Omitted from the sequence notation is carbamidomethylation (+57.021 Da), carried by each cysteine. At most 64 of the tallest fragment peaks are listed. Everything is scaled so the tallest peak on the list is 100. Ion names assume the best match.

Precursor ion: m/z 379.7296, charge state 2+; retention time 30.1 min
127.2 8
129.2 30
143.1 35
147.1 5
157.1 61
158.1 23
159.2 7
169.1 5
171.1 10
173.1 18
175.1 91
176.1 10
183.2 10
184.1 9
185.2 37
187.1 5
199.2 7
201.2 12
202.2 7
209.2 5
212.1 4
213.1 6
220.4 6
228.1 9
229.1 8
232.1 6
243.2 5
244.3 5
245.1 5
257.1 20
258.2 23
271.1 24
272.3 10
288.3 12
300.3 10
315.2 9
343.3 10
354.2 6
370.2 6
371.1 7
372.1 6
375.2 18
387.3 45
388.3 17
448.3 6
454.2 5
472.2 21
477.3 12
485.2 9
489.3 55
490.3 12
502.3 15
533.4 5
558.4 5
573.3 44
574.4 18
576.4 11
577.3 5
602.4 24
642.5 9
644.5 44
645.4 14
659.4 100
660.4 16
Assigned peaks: 175.1: y_1, 288.3: y_2, 375.2: y_3, 489.3: y_4, 602.4: y_5, 659.4: y_6, 157.1: b_2, 271.1: y_2-NH3, 472.2: y_4-NH3, 454.2: b_5-NH3, 129.2: a_2, 490.3: y_4 isotope, 660.4: y_6 isotope
Likeliest peptide: VGINSIR (99%)
Elemental formula: C32H59N11O10
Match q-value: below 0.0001
Neutral mass: 757.445 Da

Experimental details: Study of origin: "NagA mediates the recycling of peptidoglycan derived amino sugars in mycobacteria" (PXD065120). Origin (species): Mycolicibacterium smegmatis. Digestion was done with trypsin. The instrument in this experiment was Orbitrap Fusion. Fragment m/z values are accurate only to about 0.5.